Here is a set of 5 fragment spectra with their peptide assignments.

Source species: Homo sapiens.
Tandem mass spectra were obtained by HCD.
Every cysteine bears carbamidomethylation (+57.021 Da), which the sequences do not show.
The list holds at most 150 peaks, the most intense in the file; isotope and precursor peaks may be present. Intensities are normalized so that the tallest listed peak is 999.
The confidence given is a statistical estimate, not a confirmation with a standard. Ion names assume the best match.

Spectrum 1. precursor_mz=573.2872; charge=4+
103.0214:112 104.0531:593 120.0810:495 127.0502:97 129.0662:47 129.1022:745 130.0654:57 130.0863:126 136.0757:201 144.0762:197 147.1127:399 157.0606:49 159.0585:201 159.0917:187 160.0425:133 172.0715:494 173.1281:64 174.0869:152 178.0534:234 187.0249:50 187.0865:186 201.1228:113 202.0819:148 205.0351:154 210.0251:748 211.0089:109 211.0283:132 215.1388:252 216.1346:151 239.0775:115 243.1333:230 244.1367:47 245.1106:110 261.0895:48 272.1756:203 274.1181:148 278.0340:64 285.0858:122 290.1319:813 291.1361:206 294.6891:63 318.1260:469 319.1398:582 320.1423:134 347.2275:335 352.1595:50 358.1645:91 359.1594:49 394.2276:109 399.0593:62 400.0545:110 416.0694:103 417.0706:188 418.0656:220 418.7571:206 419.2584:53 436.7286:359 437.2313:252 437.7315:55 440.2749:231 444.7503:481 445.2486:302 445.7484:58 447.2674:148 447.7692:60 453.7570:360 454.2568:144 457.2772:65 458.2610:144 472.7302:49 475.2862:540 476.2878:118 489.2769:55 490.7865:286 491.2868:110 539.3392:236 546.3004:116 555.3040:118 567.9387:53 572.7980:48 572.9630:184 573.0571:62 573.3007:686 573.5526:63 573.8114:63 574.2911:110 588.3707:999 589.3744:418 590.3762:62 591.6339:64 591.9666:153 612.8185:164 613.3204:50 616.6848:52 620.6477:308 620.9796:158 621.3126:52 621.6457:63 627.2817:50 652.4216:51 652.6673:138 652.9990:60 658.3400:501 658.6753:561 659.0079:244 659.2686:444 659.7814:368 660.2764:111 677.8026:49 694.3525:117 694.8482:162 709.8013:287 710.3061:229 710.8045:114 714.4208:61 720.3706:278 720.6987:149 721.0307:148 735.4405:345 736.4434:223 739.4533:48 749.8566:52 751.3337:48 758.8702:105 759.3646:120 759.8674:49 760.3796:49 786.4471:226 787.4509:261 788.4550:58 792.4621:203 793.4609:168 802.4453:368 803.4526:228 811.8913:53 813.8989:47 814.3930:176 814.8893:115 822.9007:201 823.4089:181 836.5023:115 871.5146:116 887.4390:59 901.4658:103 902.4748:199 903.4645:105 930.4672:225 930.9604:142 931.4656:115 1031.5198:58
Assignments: 104.05 [imm. M], 129.10 [y1-H2O], 130.09 [y1-NH3], 136.08 [imm. Y], 147.11 [y1], 159.09 [imm. W], 290.13 [a2], 291.14 [a2 13C], 318.13 [b2], 418.76 [y7^2+], 419.26 [y7^2+ 13C], 440.27 [y3], 447.27 [y8^2+], 447.77 [y8^2+ 13C], 457.28 [internal ISKQ], 490.79 [y9^2+], 491.29 [y9^2+ 13C], 539.34 [y4], 546.30 [y10-H2O^2+], 555.30 [y10^2+], 591.63 [y15^3+], 612.82 [y11^2+], 613.32 [y11^2+ 13C], 620.65 [y16^3+], 620.98 [y16^3+ 13C], 621.31 [y16^3+ 13C2], 621.65 [y16^3+ 13C3], 652.42 [y5], 658.34 [y17^3+], 658.68 [y17^3+ 13C], 659.01 [y17^3+ 13C2], 694.35 [y12^2+], 694.85 [y12^2+ 13C], 720.37 [y18^3+], 720.70 [y18^3+ 13C], 721.03 [y18^3+ 13C2], 739.45 [y6], 749.86 [y13-H2O^2+], 758.87 [y13^2+], 813.90 [y14-H2O^2+], 814.39 [y14-NH3^2+], 814.89 [y14-NH3^2+ 13C], 822.90 [y14^2+], 823.41 [y14^2+ 13C], 836.50 [y7], 930.47 [y16^2+], 930.96 [y16^2+ 13C], 931.47 [y16^2+ 13C2]
Interpretation: MWISKQEYDESGPSIVHRK
Match confidence: 99%
Also possible: none
Calculated mass: 2289.1212 Da; Residues whose order the peaks leave open: H17-R18

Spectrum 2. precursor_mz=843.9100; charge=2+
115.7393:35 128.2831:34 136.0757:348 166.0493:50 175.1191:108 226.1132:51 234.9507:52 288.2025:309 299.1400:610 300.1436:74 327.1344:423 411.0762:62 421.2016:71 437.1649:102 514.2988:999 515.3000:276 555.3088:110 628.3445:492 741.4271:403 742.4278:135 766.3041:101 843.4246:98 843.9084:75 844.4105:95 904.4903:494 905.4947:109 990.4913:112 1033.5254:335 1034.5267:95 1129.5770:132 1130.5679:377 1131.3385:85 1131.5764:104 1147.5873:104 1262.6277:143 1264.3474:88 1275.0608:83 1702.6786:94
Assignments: 136.08 [imm. Y], 175.12 [y1], 288.20 [y2], 299.14 [a2], 300.14 [a2 13C], 327.13 [b2], 514.30 [y4], 515.30 [y4 13C], 628.34 [y5], 741.43 [y6], 742.43 [y6 13C], 766.30 [b6-NH3], 843.91 [prec^2+], 844.41 [prec^2+ 13C], 904.49 [y7], 905.49 [y7 13C], 1033.53 [y8], 1034.53 [y8 13C]
Interpretation: YYVNNEYLNPELR
Match confidence: 99%
Also possible: none
Calculated mass: 1685.8049 Da; Taxon: Homo sapiens; Residues whose order the peaks leave open: V3-N5, P10-E11

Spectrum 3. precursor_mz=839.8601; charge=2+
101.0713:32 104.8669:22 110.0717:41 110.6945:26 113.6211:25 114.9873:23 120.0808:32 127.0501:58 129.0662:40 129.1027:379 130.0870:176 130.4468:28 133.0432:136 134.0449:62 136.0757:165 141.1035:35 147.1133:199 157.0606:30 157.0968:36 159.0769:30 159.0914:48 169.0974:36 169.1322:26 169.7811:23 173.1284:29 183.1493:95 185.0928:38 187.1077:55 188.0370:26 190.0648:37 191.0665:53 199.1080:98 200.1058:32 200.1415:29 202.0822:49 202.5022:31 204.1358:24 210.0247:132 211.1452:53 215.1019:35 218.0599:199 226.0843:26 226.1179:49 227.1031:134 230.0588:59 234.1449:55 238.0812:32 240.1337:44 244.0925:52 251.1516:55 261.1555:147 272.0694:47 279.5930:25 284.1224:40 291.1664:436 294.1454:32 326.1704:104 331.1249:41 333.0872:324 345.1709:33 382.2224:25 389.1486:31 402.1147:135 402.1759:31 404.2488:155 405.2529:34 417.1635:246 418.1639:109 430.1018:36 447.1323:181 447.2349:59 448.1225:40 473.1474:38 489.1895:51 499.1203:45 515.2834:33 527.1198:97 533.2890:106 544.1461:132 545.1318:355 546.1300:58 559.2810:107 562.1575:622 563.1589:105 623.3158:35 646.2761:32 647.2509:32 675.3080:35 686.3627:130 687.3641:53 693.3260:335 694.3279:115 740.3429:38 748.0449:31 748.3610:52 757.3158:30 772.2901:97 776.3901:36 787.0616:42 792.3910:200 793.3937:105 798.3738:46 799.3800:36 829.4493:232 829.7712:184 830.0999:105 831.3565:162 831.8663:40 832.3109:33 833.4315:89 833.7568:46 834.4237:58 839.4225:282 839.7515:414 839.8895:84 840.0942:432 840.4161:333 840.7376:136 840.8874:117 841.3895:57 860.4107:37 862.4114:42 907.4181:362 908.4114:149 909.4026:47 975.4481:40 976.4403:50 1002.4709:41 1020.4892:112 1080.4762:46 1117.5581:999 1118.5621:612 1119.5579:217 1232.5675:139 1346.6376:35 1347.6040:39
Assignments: 129.10 [y1-H2O], 130.09 [y1-NH3], 133.04 [a1], 147.11 [y1], 183.15 [internal PI-CO], 187.11 [internal DV-CO], 190.06 [a2], 211.15 [internal PI], 215.10 [internal DV], 218.06 [b2], 234.14 [y2], 291.17 [y3], 326.17 [internal DPI], 333.09 [b3], 389.15 [internal VCE], 404.25 [y4], 405.25 [y4 13C], 430.10 [b4-NH3], 447.13 [b4], 515.28 [y5-H2O], 533.29 [y5], 544.15 [b5-H2O], 545.13 [b5-NH3], 546.13 [b5-NH3 13C], 559.28 [y10^2+], 562.16 [b5], 563.16 [b5 13C], 675.31 [y6-H2O], 693.33 [y6], 694.33 [y6 13C], 772.29 [b7], 792.39 [y7], 793.39 [y7 13C], 831.36 [prec-NH3^2+], 907.42 [y8], 1020.49 [y9], 1117.56 [y10], 1118.56 [y10 13C], 1119.56 [y10 13C2], 1232.57 [y11], 1346.64 [y12]
Interpretation: CGDNDPIDVCEIGSK
Match confidence: 99%
Also possible: none
Calculated mass: 1677.6974 Da; Taxon: Homo sapiens; Residues whose order the peaks leave open: C1-G2

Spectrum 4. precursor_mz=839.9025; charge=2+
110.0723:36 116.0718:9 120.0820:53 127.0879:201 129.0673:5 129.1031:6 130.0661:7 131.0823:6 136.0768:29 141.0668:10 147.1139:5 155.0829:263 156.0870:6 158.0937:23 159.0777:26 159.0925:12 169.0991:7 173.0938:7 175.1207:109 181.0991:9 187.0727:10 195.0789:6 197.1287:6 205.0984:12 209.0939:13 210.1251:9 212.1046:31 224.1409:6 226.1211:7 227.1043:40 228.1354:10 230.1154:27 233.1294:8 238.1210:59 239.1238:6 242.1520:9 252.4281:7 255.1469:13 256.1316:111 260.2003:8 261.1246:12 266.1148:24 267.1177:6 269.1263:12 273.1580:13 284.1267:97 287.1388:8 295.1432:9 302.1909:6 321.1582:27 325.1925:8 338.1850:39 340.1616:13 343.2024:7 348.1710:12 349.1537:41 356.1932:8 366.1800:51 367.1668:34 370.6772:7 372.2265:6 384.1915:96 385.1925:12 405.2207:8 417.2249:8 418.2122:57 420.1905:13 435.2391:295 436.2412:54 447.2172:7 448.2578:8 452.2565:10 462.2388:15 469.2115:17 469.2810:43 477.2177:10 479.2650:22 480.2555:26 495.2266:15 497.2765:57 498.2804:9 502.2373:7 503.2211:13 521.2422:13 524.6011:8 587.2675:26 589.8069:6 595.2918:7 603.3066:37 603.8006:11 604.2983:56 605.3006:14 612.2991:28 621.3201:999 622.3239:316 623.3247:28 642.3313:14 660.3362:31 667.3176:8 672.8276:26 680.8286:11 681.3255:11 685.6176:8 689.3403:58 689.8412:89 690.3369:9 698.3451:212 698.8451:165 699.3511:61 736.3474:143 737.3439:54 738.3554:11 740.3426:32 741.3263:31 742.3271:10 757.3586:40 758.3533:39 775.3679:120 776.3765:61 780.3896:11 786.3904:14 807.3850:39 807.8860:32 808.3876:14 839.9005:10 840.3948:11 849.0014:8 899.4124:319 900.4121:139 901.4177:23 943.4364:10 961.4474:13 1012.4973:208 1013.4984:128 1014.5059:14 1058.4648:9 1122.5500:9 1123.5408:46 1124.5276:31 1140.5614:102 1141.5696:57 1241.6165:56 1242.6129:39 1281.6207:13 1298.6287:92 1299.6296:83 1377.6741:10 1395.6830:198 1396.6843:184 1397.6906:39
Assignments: 127.09 [a2], 131.08 [internal GT-CO], 136.08 [imm. Y], 141.07 [internal GT-H2O], 155.08 [b2], 156.09 [b2 13C], 158.09 [y1-NH3], 159.08 [internal GT], 159.09 [imm. W], 175.12 [y1], 209.09 [internal PE-H2O], 212.10 [internal TQ-H2O], 227.10 [internal PE], 230.12 [internal TQ], 233.13 [internal PY-CO], 242.15 [internal QL], 256.13 [a3], 261.12 [internal PY], 266.11 [b3-H2O], 267.12 [b3-H2O 13C], 269.13 [internal GTQ-H2O], 284.13 [b3], 287.14 [internal GTQ], 321.16 [y2-NH3], 325.19 [internal TQL-H2O], 338.19 [y2], 343.20 [internal TQL], 384.19 [internal PGTQ], 385.19 [internal PGTQ 13C], 417.22 [y3-H2O], 418.21 [y3-NH3], 420.19 [b5-H2O], 435.24 [y3], 436.24 [y3 13C], 497.28 [internal PGTQL], 498.28 [internal PGTQL 13C], 521.24 [b6-H2O], 603.31 [y4-H2O], 604.30 [y4-NH3], 605.30 [y4-NH3 13C], 612.30 [y9-H2O^2+], 621.32 [y4], 622.32 [y4 13C], 623.32 [y4 13C2], 689.34 [y11-H2O^2+], 689.84 [y11-H2O^2+ 13C], 690.34 [y11-H2O^2+ 13C2], 698.35 [y11^2+], 698.85 [y11^2+ 13C], 699.35 [y11^2+ 13C2], 736.35 [y5], 737.34 [y5 13C], 780.39 [b8], 839.90 [prec^2+], 840.39 [prec^2+ 13C], 899.41 [y6], 900.41 [y6 13C], 901.42 [y6 13C2], 1012.50 [y7], 1013.50 [y7 13C], 1014.51 [y7 13C2], 1122.55 [y8-H2O], 1123.54 [y8-NH3], 1140.56 [y8], 1141.57 [y8 13C], 1241.62 [y9], 1242.61 [y9 13C], 1298.63 [y10], 1299.63 [y10 13C], 1377.67 [y11-H2O], 1395.68 [y11], 1396.68 [y11 13C], 1397.69 [y11 13C2]
Interpretation: GPEPGTQLYDWPYR
Match confidence: 99%
Also possible: none
Calculated mass: 1677.7787 Da; Taxon: Homo sapiens; Residues whose order the peaks leave open: G1-P2

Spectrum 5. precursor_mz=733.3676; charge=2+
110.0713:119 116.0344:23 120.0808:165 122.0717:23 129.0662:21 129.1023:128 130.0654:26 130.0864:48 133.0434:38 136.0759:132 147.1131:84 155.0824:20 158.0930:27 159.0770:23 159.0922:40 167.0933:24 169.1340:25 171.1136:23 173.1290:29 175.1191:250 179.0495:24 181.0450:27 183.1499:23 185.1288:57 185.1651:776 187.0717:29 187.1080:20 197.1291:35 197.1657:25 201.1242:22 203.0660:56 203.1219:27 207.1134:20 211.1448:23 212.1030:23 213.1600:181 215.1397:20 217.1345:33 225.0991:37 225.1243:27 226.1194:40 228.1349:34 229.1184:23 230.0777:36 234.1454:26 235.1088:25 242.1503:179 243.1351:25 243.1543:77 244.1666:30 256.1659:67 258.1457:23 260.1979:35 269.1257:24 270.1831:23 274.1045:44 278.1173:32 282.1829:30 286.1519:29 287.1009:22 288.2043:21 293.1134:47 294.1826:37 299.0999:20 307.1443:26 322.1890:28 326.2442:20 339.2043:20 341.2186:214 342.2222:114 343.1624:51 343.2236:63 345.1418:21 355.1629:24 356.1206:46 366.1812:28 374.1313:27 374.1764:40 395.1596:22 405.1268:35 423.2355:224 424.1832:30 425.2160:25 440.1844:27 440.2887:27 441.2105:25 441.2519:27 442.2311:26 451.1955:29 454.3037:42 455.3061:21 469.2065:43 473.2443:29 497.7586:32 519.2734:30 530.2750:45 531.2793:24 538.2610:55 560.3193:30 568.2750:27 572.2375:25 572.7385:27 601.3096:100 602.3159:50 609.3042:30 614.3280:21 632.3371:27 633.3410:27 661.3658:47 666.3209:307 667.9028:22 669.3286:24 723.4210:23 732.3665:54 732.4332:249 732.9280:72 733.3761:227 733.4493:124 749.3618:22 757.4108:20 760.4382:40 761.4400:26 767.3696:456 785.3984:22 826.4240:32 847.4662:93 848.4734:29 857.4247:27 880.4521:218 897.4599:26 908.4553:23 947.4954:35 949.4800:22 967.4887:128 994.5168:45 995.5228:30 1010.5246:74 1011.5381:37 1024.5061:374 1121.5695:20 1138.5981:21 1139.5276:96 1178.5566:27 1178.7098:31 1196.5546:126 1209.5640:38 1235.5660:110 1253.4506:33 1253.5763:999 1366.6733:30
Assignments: 120.08 [imm. F], 129.07 [internal GA], 158.09 [y1-NH3], 159.08 [internal TG], 171.11 [internal IG], 173.13 [internal SL-CO], 175.12 [y1], 185.17 [a2], 187.07 [internal AD], 197.13 [internal LT-H2O], 201.12 [internal SL], 213.16 [b2], 215.14 [internal LT], 228.13 [internal IGG], 230.08 [internal GGD], 258.15 [internal GSL], 270.18 [b3], 287.10 [internal GGDG], 322.19 [y2], 343.16 [internal IGGD], 345.14 [internal TGAD], 423.24 [y3], 442.23 [b5], 538.26 [y4], 568.28 [b7-H2O], 609.30 [y5], 666.32 [y6], 749.36 [y7-H2O], 767.37 [y7], 880.45 [y8], 949.48 [y9-H2O], 967.49 [y9], 1024.51 [y10], 1139.53 [y11], 1196.55 [y12], 1235.57 [y13-H2O], 1253.58 [y13], 1366.67 [y14]
Interpretation: VIGGDGSLTGADTFR
Match confidence: 99%
Also possible: none
Calculated mass: 1464.7209 Da; Taxon: Homo sapiens; Residues whose order the peaks leave open: none